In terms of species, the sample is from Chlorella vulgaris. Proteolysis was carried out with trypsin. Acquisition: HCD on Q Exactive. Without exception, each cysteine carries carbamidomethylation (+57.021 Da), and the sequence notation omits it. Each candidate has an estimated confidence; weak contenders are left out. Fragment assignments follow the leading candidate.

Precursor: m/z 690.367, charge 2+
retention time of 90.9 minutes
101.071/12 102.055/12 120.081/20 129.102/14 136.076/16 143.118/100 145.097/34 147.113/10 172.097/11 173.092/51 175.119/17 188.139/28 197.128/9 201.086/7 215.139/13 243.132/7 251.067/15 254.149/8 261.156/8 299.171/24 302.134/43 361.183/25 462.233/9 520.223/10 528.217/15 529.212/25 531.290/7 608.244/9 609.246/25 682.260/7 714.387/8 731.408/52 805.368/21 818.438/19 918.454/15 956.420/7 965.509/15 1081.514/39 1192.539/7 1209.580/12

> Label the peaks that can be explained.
{"y1+ +K": 147.113, "y2+ +N": 261.156, "y6+": 731.408, "y7+ +S": 818.438, "y8+ +F": 965.509, "b2+ +TA": 173.092, "b3+ +E": 302.134, "y1-H2O+": 129.102, "y6-NH3+": 714.387, "y9-NH3++": 531.290, "a2+": 145.097, "imm. E": 102.055, "imm. F": 120.081, "imm. Y": 136.076}

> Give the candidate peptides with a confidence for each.
TAEIFSPPYLNK (90%)